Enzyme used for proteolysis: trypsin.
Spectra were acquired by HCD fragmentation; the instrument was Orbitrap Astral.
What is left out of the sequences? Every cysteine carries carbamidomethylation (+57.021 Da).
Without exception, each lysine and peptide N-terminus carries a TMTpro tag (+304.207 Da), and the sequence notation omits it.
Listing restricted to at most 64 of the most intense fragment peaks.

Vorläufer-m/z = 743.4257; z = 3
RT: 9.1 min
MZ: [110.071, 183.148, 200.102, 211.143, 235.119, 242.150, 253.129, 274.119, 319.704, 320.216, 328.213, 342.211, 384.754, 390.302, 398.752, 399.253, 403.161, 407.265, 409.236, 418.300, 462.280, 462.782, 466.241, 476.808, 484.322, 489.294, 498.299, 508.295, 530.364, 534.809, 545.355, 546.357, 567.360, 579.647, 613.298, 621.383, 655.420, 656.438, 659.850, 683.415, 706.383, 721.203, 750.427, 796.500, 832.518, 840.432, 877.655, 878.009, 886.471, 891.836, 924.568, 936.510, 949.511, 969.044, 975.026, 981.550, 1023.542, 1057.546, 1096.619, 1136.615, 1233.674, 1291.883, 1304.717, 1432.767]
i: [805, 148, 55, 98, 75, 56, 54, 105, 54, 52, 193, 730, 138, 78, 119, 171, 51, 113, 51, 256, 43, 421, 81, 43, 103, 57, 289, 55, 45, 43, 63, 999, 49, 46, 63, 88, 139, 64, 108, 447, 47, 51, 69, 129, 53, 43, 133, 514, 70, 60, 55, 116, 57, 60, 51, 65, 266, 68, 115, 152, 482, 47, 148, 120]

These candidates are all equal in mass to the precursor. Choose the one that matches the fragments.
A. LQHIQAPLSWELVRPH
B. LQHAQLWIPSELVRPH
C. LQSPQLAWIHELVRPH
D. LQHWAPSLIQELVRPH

Chosen: A (LQHIQAPLSWELVRPH).

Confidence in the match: firm
Annotation:
m/z 110.07: imm H
m/z 183.15: PL-CO internal
m/z 200.10: QA internal
m/z 211.14: PL internal
m/z 235.12: y2-H2O
m/z 242.15: IQ internal
m/z 253.13: y2
m/z 274.12: SW internal
m/z 342.21: b3++
m/z 390.30: a1
m/z 398.75: b4++
m/z 403.16: SWE internal
m/z 409.24: y3
m/z 418.30: b1
m/z 462.78: b5++
m/z 489.29: b6-H2O++
m/z 498.30: b6++
m/z 508.30: y4
m/z 546.36: b2
m/z 613.30: PLSWE internal
m/z 621.38: y5
m/z 655.42: a3
m/z 683.42: b3
m/z 750.43: y6
m/z 796.50: b4
m/z 924.57: b5
m/z 936.51: y7
m/z 1023.54: y8
m/z 1136.62: y9
m/z 1233.67: y10
m/z 1304.72: y11
m/z 1432.77: y12